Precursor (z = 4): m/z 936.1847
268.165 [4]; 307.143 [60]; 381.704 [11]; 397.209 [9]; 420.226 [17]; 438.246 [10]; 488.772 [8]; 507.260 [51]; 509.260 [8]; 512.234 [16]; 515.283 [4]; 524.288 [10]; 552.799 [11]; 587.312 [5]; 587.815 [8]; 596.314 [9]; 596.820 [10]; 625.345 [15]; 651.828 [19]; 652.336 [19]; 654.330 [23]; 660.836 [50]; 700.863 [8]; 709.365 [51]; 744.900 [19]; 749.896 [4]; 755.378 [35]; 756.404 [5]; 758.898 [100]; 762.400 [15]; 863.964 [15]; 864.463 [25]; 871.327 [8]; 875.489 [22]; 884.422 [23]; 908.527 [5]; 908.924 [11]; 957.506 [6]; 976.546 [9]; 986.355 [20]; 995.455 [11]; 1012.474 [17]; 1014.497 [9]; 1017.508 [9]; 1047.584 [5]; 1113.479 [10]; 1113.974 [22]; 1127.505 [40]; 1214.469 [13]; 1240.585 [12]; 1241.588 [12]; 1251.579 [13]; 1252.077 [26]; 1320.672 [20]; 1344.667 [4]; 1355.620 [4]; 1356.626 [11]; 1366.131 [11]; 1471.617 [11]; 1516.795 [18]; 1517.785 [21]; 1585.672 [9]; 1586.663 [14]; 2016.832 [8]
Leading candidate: RSQGPVHITAGSEPVPIGEDEDDDLDQETFSIC[Carbamidomethyl]K 99%
PTMs: carbamidomethylation on C33; Calculated monoisotopic mass: 3740.7112 Da; Explained intensity: 85%; Backbone bonds with an ion: 23 of 33; From protein: Chromodomain-helicase-DNA-binding protein 2 (CHD2, O14647); Position in protein: 1440-1473; Taxon: Homo sapiens; Measured neutral mass: 3740.710 Da
Fragment matches:
ion	m/z
y2	307.143
y3	420.226
y4	507.260
y5	654.330
y6	755.378
y7	884.422
y8	1012.474
y9	1127.505
y10	1240.585
y11	1355.620
y13	1585.672
y19++	1113.479
b6	625.345
b7	762.400
b7++	381.704
b8	875.489
b8++	438.246
b9	976.546
b9++	488.772
b10	1047.584
b10++	524.288
b11++	552.799
b12++	596.314
b13	1320.672
b13++	660.836
b14++	709.365
b15	1516.795
b15++	758.898
b17++	863.964
b20++	1014.497
b24++	1251.579
y8-NH3	995.455
b10-H2O++	515.283
b12-H2O++	587.312
b13-H2O++	651.828
b13-NH3++	652.336
b14-NH3++	700.863
b15-H2O++	749.896
b26-H2O++	1356.626
PIG internal	268.165
PIGE internal	397.209
PIGED internal	512.234
b12++ isotope	596.820
b17++ isotope	864.463
y19++ isotope	1113.974
y10 isotope	1241.588
b24++ isotope	1252.077
y13 isotope	1586.663

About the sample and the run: Taxon: Homo sapiens. Conditions of this sample: strain: U2OS; treatment: untreated; time: 0 h; extract: His10-SUMO-2 conjugate purification (denaturing). Digestion: trypsin. Fragmentation used: HCD.